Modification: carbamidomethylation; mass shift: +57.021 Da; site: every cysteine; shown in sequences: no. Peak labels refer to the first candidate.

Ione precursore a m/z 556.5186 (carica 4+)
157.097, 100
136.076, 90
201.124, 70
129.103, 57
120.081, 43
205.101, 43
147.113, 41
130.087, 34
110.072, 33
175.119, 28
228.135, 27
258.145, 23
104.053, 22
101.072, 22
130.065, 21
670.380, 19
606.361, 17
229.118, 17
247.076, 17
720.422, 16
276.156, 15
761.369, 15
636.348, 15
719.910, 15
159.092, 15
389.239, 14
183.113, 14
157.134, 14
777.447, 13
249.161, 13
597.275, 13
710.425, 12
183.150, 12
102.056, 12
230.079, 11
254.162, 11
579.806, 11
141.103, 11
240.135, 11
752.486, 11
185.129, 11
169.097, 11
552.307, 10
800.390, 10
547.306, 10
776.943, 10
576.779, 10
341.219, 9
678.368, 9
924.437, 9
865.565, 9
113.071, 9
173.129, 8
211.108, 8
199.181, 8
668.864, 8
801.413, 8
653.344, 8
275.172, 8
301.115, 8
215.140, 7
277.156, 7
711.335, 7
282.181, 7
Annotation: imm. E = 102.056; imm. M = 104.053; imm. H = 110.072; y1-18 = 129.103; y1-17 = 130.087; imm. Y = 136.076; y1 = 147.113; imm. W = 159.092; a2 = 205.101; y2-18 = 258.145; y2 = 276.156; y3 = 389.239; y4 = 552.307; y5 = 653.344; y13^2 = 800.390
Candidate: TMDIYPRPSHADWTYLEK (fairly confident)
Error: -0.6 ppm
Matched intensity: 35%
Bonds covered: 6 of 17
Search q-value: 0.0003
Order not fixed by the main ion series: T1-Y5, P6-W13

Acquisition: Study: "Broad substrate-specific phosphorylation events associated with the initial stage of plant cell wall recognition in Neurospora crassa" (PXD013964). The sample was obtained from Neurospora crassa. The sample: strain: FGSC 2489; genotype: wild type; medium: Vogel's salts, pre-grown on 2% sucrose; treatment: D-galacturonic acid + L-rhamnose; dose: 1 mM each; time: 2 minute. Digestion enzyme: trypsin. Instrument for these spectra: Q Exactive.